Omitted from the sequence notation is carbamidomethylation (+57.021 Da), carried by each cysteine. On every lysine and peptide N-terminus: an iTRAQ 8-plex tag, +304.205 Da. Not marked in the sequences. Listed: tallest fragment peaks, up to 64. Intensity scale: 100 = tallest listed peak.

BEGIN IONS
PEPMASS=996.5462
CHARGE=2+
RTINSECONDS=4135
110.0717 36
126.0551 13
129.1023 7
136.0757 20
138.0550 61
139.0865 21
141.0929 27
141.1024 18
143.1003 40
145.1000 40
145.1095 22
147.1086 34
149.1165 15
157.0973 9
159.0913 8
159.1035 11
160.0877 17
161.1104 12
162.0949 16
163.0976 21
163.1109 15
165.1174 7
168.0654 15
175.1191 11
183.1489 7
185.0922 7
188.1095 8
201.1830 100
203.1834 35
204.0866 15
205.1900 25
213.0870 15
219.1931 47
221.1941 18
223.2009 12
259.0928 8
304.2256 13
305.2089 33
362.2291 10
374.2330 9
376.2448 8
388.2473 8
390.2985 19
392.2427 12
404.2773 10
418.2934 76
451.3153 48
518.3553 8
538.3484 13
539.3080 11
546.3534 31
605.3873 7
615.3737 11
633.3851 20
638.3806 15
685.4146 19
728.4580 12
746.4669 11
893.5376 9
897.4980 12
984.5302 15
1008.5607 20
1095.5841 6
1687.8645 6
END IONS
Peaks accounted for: 451.3153 -> y(1) +K | 538.3484 -> y(2) +S | 685.4146 -> y(3) +F | 897.4980 -> y(5) +PD | 984.5302 -> y(6) +S | 418.2934 -> b(1) +L | 546.3534 -> b(2) +Q | 633.3851 -> b(3) +S | 746.4669 -> b(4) +L | 893.5376 -> b(5) +F | 1008.5607 -> b(6) +D | 1095.5841 -> b(7) +S | 615.3737 -> b(3)-H2O | 728.4580 -> b(4)-H2O | 390.2985 -> a(1) | 518.3553 -> a(2) | 605.3873 -> a(3) | 305.2089 -> cleaved tag
Putative peptide: LQSLFDSPDFSK
Confidence in the match: 0.99
Theoretical neutral mass: 1991.0825 Da | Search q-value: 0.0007 | Species: Homo sapiens | Order not shown by the fragments: P8-D9

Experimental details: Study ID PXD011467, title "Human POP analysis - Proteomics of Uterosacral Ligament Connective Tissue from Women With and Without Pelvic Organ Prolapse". The sample material stems from Homo sapiens. Recorded for this sample: material: uterosacral ligament connective tissue. The peptides come from proteins digested with trypsin. Instrument for these spectra: Q Exactive.